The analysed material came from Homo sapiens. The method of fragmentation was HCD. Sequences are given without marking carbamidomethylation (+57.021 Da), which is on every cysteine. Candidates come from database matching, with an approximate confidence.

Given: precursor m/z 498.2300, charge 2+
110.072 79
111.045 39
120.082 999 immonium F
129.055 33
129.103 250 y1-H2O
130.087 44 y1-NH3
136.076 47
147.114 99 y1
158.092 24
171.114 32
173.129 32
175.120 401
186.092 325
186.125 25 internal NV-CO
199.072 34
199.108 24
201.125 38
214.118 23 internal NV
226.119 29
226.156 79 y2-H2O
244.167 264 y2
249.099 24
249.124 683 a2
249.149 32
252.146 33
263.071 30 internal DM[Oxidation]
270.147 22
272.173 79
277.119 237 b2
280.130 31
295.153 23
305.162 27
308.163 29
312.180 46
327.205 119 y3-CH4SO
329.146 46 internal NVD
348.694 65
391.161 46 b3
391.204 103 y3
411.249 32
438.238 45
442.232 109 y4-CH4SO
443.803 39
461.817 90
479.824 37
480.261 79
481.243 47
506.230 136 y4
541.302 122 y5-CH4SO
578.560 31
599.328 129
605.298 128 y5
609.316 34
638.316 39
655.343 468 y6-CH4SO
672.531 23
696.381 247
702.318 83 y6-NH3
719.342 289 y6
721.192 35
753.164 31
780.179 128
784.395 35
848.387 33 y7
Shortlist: {"FENVDM[Oxidation]PK": "high"}
Monoisotopic mass: 994.4430 Da | Taxon: Homo sapiens | Precursor neutral mass: 994.445 Da | Order not fixed by the main ion series: none